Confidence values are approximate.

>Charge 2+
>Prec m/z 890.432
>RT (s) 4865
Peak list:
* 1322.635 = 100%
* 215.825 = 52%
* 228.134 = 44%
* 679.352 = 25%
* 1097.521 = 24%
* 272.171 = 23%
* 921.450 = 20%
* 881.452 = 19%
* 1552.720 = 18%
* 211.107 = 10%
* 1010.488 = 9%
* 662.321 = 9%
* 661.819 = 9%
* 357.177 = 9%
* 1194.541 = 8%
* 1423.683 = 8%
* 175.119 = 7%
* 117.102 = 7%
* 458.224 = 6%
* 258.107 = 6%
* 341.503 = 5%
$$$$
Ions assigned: 175.119 = y1+ | 211.107 = b2-NH3+ | 228.134 = b2+ | 258.107 = QE internal | 272.171 = y2+ | 357.177 = b3+ | 458.224 = b4+ | 661.819 = y11++ | 662.321 = y5-NH3+ | 679.352 = y5+ | 881.452 = y7+ | 1010.488 = y8+ | 1097.521 = y9+ | 1322.635 = y11+ | 1423.683 = y12+ | 1552.720 = y13+
Sequences that fit: {"VQETPQSETTPFYPR": "very strong"}
Share of listed intensity explained: 78%; Cleavages seen: 9 of 14; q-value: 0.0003; Observed mass: 1778.849 Da

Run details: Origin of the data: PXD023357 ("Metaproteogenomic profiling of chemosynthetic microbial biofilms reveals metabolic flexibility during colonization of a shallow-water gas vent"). Conditions of this sample: organism: microbial mat metagenome (Epsilon- and Gammaproteobacteria); material: filamentous microbial biofilm; setting: shallow-water marine gas vent, about 3 m depth; extract: total protein, Laemmli buffer and urea, in-gel trypsin digest; method: label-free nanoLC-MS/MS, C18, Q Exactive HF, data-dependent acquisition. Proteins were proteolysed with trypsin.